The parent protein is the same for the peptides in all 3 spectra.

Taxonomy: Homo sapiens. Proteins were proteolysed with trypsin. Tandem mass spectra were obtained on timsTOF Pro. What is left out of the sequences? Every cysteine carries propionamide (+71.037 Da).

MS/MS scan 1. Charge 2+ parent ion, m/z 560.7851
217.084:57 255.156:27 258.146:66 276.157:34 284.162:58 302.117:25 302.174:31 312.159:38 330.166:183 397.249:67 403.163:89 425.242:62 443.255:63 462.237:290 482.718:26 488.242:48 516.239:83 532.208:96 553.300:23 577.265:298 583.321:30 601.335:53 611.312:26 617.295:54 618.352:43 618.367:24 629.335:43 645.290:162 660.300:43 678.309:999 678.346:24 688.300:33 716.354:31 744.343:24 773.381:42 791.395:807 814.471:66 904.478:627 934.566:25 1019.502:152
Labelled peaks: b2 (217.084), y2-H2O (258.146), y2 (276.157), int DW (302.117), a3 (302.174), b3-H2O (312.159), b3 (330.166), int TDW (403.163), b4-H2O (425.242), b4 (443.255), y3 (462.237), int TDWE (532.208), y4 (577.265), y5-H2O (660.300), y5 (678.309), y6-H2O (773.381), y6 (791.395), y7 (904.478), y8 (1019.502)
Best candidate: TDLLTDWEK (almost certain)

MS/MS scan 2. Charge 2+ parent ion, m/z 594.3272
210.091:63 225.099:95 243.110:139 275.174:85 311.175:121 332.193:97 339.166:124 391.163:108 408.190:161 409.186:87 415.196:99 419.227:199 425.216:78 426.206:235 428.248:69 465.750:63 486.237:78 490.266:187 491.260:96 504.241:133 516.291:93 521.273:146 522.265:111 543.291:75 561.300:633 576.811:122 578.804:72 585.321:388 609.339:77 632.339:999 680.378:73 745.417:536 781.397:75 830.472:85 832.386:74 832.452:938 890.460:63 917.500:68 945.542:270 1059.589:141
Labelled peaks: b2-H2O (225.099), b2 (243.110), y3 (275.174), y4 (332.193), b3-NH3 (339.166), y5 (419.227), b4-H2O (425.216), b4-NH3 (426.206), y6 (490.266), y7-H2O (543.291), y7 (561.300), precursor-H2O^2 (585.321), b6-H2O (609.339), y8 (632.339), b7-H2O (680.378), y9 (745.417), y10 (832.452), y11 (945.542), y12 (1059.589)
Best candidate: QNISLAAASGGAK (almost certain)

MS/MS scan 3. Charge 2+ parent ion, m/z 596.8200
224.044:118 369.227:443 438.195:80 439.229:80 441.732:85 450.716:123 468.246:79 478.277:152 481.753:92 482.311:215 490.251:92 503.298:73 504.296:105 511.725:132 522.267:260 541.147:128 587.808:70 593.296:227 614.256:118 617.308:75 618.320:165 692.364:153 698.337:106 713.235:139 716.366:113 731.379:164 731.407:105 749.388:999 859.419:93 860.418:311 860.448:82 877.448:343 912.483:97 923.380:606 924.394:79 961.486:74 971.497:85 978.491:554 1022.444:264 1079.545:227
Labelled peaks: y8^2 (439.229), y4 (478.277), precursor-H2O^2 (587.808), y5 (593.296), y6 (692.364), b7-NH3 (698.337), y7-H2O (731.379), y7 (749.388), y8-H2O (859.419), y8-NH3 (860.418), y8 (877.448), y9 (978.491), y10 (1079.545)
Best candidate: LTTQGVDMISK (almost certain)

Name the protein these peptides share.
Cytoplasmic dynein 1 heavy chain 1 (DYNC1H1, Q14204).